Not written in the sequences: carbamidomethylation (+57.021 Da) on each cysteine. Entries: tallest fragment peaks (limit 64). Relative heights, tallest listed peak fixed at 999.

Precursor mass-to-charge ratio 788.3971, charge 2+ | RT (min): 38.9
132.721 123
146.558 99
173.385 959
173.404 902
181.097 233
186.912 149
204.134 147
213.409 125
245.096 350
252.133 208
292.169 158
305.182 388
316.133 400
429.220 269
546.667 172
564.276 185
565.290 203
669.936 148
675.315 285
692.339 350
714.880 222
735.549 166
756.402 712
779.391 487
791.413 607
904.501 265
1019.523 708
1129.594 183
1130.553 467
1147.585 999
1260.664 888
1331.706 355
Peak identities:
y2	204.134
y3	305.182
y5	564.276
y6	692.339
y7	791.413
y8	904.501
y9	1019.523
y10	1147.585
y11	1260.664
y12	1331.706
y13++	714.880
b2	245.096
b3	316.133
b4	429.220
y6-NH3	675.315
y10-NH3	1130.553
y10-H2O++	565.290
b2-CH4SO	181.097
b3-CH4SO	252.133
parent-CH4SO++	756.402
parent-H2O++	779.391
Possible sequences:
1) M[+15.9949]PAIQDLVQQMTGK (99%)
Chemical formula: C66H114N18O22S2
Monoisotopic mass: 1574.7796 Da
Precursor mass error: -0.0 ppm
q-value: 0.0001
Species: Ferrimicrobium acidiphilum
Observed mass: 1574.780 Da

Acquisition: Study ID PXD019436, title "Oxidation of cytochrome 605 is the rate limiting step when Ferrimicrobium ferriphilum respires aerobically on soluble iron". The material is from Ferrimicrobium acidiphilum DSM 19497. Sample details: run type: fraction series; strain: DSM 19497; material: cells; fraction: basic reverse phase fraction 05. Cleavage enzyme: trypsin. Spectra were acquired by HCD fragmentation; the instrument was Orbitrap Fusion.